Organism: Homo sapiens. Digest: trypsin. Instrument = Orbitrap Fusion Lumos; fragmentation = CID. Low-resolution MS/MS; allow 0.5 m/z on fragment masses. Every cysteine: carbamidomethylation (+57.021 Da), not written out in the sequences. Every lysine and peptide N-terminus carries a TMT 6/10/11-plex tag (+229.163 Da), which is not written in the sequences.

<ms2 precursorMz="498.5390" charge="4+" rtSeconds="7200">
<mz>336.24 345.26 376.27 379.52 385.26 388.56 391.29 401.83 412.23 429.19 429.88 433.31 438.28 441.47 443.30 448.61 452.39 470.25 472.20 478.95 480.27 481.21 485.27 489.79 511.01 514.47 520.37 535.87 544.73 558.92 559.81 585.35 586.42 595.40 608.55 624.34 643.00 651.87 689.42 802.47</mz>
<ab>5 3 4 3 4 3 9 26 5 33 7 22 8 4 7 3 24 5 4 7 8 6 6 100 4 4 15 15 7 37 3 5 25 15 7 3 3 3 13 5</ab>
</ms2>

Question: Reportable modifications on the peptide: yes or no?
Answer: No, none.

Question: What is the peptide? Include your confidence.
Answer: GMLSAITNVVQNTGK [secure, 99%]

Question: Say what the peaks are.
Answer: 558.92 = b9++; 401.83 = b6++; 586.42 = y9-H2O++; 452.39 = b7++; 433.31 = y2; 535.87 = y8-H2O++; 595.40 = y9++; 689.42 = b5; 802.47 = b6; 376.27 = y1; 651.87 = y10++

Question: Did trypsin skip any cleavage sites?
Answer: The peptide contains none.